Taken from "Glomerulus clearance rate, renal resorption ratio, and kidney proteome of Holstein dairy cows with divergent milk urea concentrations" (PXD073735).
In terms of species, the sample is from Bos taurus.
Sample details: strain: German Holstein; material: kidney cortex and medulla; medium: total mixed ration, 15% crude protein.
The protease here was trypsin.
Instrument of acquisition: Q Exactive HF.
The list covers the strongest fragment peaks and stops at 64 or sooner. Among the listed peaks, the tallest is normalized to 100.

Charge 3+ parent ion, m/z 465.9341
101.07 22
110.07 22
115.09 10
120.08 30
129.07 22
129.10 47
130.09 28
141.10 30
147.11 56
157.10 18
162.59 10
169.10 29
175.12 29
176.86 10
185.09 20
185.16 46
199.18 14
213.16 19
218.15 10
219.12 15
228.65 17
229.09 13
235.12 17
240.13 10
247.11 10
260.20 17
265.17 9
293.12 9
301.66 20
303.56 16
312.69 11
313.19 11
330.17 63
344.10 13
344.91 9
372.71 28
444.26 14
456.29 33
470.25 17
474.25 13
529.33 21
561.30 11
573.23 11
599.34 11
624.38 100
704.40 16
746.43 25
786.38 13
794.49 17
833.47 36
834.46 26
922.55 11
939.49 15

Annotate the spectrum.
mz,ion
175.12,y1
456.29,y4
228.65,y4^2+
624.38,y6
312.69,y6^2+
794.49,y8
922.55,y9
169.10,b2
240.13,b3
474.25,b5
301.66,b6^2+
330.17,b7^2+
141.10,a2
101.07,imm(Q)
110.07,imm(H)

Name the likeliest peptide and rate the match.
1) PAAPHQGLPAPLAR, confident, 99%

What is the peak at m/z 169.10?
You are looking at b2 at m/z 169.10, which corresponds to the first 2 residues (PA), charge 1+.